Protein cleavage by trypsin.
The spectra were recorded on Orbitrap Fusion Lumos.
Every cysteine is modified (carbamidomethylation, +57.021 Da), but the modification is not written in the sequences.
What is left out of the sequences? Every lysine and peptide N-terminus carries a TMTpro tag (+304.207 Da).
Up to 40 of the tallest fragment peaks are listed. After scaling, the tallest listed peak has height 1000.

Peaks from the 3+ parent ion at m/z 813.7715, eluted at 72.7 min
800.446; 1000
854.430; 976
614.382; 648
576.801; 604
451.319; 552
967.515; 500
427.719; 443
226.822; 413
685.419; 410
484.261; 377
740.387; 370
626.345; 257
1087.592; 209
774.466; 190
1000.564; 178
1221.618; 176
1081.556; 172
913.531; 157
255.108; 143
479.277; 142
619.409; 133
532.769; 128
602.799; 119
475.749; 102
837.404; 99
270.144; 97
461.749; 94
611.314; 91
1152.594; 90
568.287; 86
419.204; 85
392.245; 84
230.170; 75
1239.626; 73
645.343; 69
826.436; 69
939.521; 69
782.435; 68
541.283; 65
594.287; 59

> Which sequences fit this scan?
SSFNNINASISSIN(deam)AYK
Confidence in the match: confident
Next best: nothing close

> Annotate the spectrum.
b1 (392.245), y1 (451.319), b2 (479.277), y2 (614.382), b3 (626.345), y3 (685.419), b4 (740.387), y4-H2O (782.435), y4 (800.446), a5 (826.436), b5-NH3 (837.404), b5 (854.430), y5 (913.531), a6 (939.521), b6 (967.515), y6 (1000.564), b7 (1081.556), y7 (1087.592), b8 (1152.594), b9-H2O (1221.618), b9 (1239.626)